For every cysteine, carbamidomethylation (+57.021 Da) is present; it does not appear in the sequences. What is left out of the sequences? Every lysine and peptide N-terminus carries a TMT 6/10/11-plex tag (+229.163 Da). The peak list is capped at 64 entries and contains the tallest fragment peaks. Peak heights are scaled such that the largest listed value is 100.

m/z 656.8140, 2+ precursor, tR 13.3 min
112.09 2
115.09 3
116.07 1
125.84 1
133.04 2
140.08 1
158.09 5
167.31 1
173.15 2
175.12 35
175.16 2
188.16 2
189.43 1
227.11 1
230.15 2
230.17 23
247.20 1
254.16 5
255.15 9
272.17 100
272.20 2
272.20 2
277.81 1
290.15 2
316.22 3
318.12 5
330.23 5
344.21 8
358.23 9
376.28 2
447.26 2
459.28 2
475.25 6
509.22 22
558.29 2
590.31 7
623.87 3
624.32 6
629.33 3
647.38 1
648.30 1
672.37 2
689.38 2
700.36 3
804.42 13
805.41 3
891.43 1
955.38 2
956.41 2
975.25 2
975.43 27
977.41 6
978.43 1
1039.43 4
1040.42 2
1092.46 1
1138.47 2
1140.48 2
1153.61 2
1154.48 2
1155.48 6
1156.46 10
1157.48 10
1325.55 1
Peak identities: 175.12 y1+ +R, 509.22 y4+ +SSC, 955.38 y8+, 358.23 b1+ +Q, 459.28 b2+ +T, 590.31 b3+ +M, 689.38 b4+ +V, 804.42 b5+ +D, 891.43 b6+ +S, 158.09 y1-NH3+, 318.12 y2-NH3+, 330.23 a1+, 648.30 prec-NH3++, 112.09 imm R-NH3, 133.04 imm C(cam), 230.17 whole tag
Rank 1: QTMVDSSCR, probability 99%
Modifications: only the fixed ones
Calculated monoisotopic mass: 1311.6114 Da
Measured neutral mass: 1311.613 Da
Stretches of unproven order: S7-C8

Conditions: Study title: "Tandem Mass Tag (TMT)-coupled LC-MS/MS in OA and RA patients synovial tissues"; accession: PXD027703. The sample comes from Homo sapiens. Protease used: trypsin. How were the spectra acquired? On Q Exactive, using HCD.